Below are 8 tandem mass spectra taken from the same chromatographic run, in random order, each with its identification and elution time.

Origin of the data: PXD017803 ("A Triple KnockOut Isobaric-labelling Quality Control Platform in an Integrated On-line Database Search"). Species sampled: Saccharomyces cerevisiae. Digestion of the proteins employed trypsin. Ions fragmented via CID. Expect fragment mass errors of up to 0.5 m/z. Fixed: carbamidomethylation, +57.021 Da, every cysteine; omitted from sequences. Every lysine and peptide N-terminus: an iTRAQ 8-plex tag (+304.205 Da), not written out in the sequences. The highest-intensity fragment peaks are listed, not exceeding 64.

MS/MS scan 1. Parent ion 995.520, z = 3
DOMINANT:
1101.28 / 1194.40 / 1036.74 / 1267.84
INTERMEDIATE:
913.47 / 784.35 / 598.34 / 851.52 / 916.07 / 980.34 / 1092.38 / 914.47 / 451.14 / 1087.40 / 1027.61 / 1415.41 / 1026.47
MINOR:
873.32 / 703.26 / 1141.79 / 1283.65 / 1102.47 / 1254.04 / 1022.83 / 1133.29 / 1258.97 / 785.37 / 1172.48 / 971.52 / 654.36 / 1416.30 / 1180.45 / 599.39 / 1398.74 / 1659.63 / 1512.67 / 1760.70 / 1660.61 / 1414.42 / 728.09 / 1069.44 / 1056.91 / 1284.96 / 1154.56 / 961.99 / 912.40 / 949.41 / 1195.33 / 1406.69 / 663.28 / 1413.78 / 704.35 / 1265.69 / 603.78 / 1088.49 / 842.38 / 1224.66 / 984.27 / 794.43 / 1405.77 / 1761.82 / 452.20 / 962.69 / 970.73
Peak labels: y_1 (451.14); y_2 (598.34); y_3 (784.35); y_4 (913.47); y_5 (1026.47); y_6 (1154.56); y_7 (1283.65); y_8 (1398.74); y_9 (1512.67); y_10 (1659.63); y_11 (1760.70); y_12++ (949.41); y_16++ (1141.79); b_3 (703.26); b_5 (873.32); b_7 (1087.40); b_8 (1224.66); b_9++ (663.28); b_12++ (851.52); b_13++ (916.07); b_14++ (980.34); b_15++ (1036.74); b_16++ (1101.28); b_17++ (1194.40); b_18++ (1267.84); y_7-H2O (1265.69); b_7-H2O (1069.44); b_9-H2O++ (654.36); b_12-H2O++ (842.38); b_15-H2O++ (1027.61); b_16-NH3++ or b_16-H2O++ (1092.38); b_18-NH3++ or b_18-H2O++ (1258.97); y_1 isotope (452.20); y_2 isotope (599.39); b_3 isotope (704.35); y_3 isotope (785.37); y_4 isotope (914.47); b_7 isotope (1088.49); y_10 isotope (1660.61); y_11 isotope (1761.82)
Proposed peptides:
1. PWDAVLTHTFNDEQIEWFK, confident
RT: 38.5 min

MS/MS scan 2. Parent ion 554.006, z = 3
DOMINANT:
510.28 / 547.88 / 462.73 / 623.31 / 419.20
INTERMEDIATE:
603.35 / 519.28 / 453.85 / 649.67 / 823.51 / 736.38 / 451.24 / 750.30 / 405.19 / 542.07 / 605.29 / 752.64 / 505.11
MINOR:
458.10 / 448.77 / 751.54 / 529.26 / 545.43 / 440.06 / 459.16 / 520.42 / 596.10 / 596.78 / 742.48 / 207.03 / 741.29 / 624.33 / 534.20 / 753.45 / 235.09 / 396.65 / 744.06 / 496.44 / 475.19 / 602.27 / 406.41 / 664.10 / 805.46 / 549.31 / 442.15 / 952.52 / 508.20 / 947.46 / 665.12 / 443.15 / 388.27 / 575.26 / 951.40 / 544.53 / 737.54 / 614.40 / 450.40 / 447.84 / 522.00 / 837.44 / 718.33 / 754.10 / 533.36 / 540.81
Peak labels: y_1 (451.24); y_3 (623.31); y_4 (736.38); y_5 (823.51); y_7++ (529.26); b_2 (475.19); b_3 (603.35); b_5 (837.44); b_5++ (419.20); b_6++ (462.73); b_7++ (519.28); y_5-H2O (805.46); b_6-H2O++ (453.85); b_7-H2O++ (510.28); a_3 (575.26); b_9++ or y_3-H2O (605.29); precursor-H2O+++ (547.88); y_3 isotope (624.33); y_4 isotope (737.54)
Proposed peptides:
1. LGQPHSLATK, confident
RT: 7.5 min

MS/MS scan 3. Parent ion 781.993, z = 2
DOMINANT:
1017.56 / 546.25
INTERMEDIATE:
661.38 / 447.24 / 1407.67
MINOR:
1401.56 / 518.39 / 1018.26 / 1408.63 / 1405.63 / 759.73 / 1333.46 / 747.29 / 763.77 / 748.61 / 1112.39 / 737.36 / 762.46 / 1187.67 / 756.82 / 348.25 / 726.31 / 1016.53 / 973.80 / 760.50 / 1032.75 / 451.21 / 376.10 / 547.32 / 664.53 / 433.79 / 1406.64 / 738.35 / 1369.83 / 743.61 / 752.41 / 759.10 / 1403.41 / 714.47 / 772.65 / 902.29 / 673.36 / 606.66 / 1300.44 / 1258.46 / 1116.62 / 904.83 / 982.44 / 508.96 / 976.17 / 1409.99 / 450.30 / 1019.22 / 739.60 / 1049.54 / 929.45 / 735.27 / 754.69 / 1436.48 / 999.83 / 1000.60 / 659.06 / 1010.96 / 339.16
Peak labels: y_1 (451.21); y_3 (661.38); y_4 (762.46); y_7 (1017.56); y_8 (1116.62); y_9 (1187.67); b_1 (376.10); b_2 (447.24); b_3 (546.25); b_5 (714.47); a_1 (348.25); a_3 (518.39)
Proposed peptides:
1. AAVPASTPLK, confident
RT: 13.7 min

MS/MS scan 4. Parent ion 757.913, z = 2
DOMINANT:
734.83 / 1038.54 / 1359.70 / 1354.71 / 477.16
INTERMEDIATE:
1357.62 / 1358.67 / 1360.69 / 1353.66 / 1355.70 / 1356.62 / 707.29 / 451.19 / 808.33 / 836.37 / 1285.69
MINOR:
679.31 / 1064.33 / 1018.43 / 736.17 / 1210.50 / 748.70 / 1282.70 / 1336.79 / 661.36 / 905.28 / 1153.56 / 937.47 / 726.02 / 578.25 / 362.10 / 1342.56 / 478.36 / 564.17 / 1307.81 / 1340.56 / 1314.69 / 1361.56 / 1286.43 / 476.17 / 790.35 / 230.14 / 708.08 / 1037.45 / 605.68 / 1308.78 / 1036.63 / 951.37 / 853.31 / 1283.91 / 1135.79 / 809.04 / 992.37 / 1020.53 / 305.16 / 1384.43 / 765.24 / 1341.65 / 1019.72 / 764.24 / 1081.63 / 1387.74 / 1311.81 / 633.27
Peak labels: y_1 (451.19); y_2 (564.17); y_3 (679.31); y_4 (808.33); y_5 (937.47); y_6 (1038.54); y_7 (1153.56); b_1 (362.10); b_2 (477.16); b_3 (578.25); b_4 (707.29); b_5 (836.37); b_6 (951.37); b_7 (1064.33); y_3-H2O (661.36); y_4-H2O (790.35); y_6-H2O (1020.53); precursor-H2O++ (748.70)
Proposed peptides:
1. GDTEES(fo)LK, probable
RT: 6.6 min

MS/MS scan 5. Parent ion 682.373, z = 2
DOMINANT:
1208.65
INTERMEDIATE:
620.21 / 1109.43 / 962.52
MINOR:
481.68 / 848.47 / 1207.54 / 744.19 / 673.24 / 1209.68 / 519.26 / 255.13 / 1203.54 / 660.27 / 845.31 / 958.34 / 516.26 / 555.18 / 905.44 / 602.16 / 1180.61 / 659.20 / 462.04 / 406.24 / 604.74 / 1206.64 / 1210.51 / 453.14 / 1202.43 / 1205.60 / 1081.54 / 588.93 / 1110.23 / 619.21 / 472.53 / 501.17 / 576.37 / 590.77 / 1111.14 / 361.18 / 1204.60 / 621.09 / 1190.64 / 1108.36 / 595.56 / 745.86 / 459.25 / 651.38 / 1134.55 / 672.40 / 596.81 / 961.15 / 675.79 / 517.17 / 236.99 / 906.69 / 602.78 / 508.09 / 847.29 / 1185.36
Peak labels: y_2 (255.13); y_5 (516.26); y_7 (744.19); y_8 (845.31); y_9 (958.34); b_1 (406.24); b_2 (519.26); b_3 (620.21); b_5 (848.47); b_6 (905.44); b_7 (962.52); b_8 (1109.43); b_9 (1208.65); b_2-H2O (501.17); a_8 (1081.54); a_9 (1180.61); precursor-H2O++ (673.24); y_5 isotope (517.17); b_3 isotope (621.09); b_8 isotope (1110.23); b_9 isotope (1209.68)
Proposed peptides:
1. TITPMGGFVH, confident
RT: 20.9 min

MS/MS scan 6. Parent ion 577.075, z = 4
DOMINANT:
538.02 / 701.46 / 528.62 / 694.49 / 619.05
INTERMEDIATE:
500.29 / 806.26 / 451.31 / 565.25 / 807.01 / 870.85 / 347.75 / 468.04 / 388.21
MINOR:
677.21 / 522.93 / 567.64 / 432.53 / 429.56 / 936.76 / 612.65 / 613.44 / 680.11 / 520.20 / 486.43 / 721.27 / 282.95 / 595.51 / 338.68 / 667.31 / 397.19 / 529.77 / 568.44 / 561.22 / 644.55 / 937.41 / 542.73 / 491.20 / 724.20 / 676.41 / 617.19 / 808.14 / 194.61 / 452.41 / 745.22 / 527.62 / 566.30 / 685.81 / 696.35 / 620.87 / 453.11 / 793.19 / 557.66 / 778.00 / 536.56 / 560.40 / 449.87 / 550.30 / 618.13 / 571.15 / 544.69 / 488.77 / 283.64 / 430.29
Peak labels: y_1 (451.31); y_2 (565.25); y_3 (694.49); y_3++ (347.75); y_9++ (685.81); b_3 (680.11); b_9++ (644.55); b_10++ (701.46); b_12++ (806.26); b_13++ (870.85); y_1 isotope (452.41); y_2 isotope (566.30)
Proposed peptides:
1. DFILAAQSHNPIENK, confident
RT: 24.8 min

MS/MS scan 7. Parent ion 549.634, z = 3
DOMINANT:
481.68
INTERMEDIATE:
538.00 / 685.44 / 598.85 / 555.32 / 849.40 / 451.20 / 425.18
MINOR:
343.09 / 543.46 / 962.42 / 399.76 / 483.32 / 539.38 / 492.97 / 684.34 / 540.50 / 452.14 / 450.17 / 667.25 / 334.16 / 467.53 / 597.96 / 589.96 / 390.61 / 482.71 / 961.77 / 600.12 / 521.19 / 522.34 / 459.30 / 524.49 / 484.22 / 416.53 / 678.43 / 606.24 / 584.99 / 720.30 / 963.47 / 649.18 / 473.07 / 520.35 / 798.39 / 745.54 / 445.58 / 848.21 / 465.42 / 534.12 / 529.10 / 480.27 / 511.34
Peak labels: y_1 (451.20); y_2 (538.00); y_3 (685.44); y_3++ (343.09); y_4++ (399.76); b_5 (849.40); b_5++ (425.18); b_6 (962.42); b_6++ (481.68); b_7++ (555.32); b_8++ (598.85); y_3-H2O (667.25); b_8-H2O++ (589.96); y_1 isotope (452.14); b_6 isotope (963.47)
Proposed peptides:
1. DDANEIFSK, confident
RT: 16.4 min

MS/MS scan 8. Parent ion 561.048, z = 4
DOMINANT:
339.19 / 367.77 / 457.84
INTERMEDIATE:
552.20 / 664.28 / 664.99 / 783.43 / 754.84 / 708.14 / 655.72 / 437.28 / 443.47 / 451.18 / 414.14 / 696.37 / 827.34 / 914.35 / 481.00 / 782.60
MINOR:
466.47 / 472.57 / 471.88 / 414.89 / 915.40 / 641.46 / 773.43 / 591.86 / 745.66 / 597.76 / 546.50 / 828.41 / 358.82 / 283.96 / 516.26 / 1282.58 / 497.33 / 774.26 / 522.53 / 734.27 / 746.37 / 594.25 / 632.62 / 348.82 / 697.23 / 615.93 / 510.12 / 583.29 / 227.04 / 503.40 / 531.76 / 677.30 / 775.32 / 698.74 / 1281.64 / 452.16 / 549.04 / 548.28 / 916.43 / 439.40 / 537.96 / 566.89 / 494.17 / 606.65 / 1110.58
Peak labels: y_1 (451.18); y_3 (677.30); y_3++ (339.19); y_4 (734.27); y_4++ (367.77); y_6++ (481.00); y_7++ (537.96); y_9++ (615.93); y_10++ (664.28); y_11++ (708.14); y_12++ (773.43); b_2 (583.29); b_3 (696.37); b_4 (827.34); b_4++ (414.14); b_5 (914.35); b_5++ (457.84); b_7 (1110.58); b_9 (1281.64); b_9++ (641.46); b_11++ (754.84); y_1 isotope (452.16); b_3 isotope (697.23); b_4 isotope (828.41); b_5 isotope (915.40)
Proposed peptides:
1. DYIMSPVGNPEGPEK, confident
RT: 22.5 min